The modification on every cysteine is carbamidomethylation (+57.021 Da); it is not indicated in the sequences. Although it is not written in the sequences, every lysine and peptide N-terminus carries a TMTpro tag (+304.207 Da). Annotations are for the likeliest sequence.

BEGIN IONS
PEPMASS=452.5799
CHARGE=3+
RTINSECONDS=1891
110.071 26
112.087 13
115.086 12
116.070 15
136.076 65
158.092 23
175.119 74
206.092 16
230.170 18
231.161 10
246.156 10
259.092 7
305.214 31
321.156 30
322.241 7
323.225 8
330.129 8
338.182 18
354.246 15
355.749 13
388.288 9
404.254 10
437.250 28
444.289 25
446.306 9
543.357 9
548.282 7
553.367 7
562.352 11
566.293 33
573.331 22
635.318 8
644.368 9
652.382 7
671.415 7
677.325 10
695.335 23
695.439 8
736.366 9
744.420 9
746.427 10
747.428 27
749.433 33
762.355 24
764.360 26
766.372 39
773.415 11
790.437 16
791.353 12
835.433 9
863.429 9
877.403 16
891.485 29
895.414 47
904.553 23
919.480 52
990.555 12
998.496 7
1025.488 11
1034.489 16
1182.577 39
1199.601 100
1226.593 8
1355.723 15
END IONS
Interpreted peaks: 175.119 y1, 338.182 y2, 437.250 y3, 566.293 y4, 695.335 y5, 766.372 y6, 895.414 y7, 231.161 b1 2+, 790.437 b4, 919.480 b5, 158.092 y1-NH3, 321.156 y2-NH3, 548.282 y4-H2O, 677.325 y5-H2O, 877.403 y7-H2O, 573.331 b2-NH3, 644.368 b3-NH3, 773.415 b4-NH3, 891.485 a5, 1355.723 precursor, 259.092 internal EE, 330.129 internal EAE, 112.087 imm. R-NH3, 136.076 imm. Y, 305.214 tag ion
Leading candidate: REAEEVYR
Estimated probability: 0.99
PTMs: only the fixed ones | Molecular formula: C52[13C]7H95N15[15N]2O19 | Monoisotopic mass: 1354.7166 Da | Precursor error: +1.0 ppm | Explained intensity: 50% | Bond coverage: 7 of 7 | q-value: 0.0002 | Protein: Putative RNA-binding protein Luc7-like 2 (Luc7l2, Q7TNC4) | Protein positions: 167-174 | Organism: Mus musculus | Neutral mass: 1354.718 Da

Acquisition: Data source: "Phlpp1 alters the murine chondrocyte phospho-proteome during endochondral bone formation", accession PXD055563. Source species: Mus musculus. Sample conditions: material: chondrocytes; extract: total protein (unenriched); fraction: 10. Proteins were cut into peptides with trypsin. Instrument for these spectra: Orbitrap Fusion Lumos.